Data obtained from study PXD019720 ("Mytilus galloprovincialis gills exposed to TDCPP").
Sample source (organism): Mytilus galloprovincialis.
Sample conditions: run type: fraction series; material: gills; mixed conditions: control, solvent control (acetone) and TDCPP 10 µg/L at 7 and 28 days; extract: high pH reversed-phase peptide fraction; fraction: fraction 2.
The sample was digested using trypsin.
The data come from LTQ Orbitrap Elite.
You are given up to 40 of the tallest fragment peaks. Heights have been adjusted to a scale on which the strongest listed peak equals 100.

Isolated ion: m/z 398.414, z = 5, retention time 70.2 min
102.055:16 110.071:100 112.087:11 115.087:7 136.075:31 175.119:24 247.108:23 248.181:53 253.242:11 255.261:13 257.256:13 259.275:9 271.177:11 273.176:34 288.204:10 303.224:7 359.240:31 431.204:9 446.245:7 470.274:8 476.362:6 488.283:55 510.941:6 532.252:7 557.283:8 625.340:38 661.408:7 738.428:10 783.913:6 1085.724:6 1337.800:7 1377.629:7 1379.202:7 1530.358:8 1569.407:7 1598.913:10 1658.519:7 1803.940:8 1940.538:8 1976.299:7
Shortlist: {"(+229.16)-QYREETDVIHEALR": "90%"}
Mods: a TMT 6/10/11-plex tag on the N-terminus
Theoretical neutral mass: 1987.0326 Da
Backbone bonds with an ion: 6 of 13
Precursor neutral mass: 1987.034 Da
Peak annotations:
102.055 16 immonium E
110.071 100 immonium H
112.087 11 immonium R-NH3
115.087 7 n/a
136.075 31 immonium Y
175.119 24 y1
247.108 23 n/a
248.181 53 n/a
253.242 11 n/a
255.261 13 n/a
257.256 13 n/a
259.275 9 n/a
271.177 11 y2-NH3
273.176 34 n/a
288.204 10 y2
303.224 7 n/a
359.240 31 y3
431.204 9 n/a
446.245 7 n/a
470.274 8 y4-H2O
476.362 6 n/a
488.283 55 y4
510.941 6 n/a
532.252 7 n/a
557.283 8 n/a
625.340 38 y5
661.408 7 n/a
738.428 10 y6
783.913 6 n/a
1085.724 6 n/a
1337.800 7 n/a
1377.629 7 n/a
1379.202 7 n/a
1530.358 8 n/a
1569.407 7 n/a
1598.913 10 n/a
1658.519 7 n/a
1803.940 8 n/a
1940.538 8 n/a
1976.299 7 n/a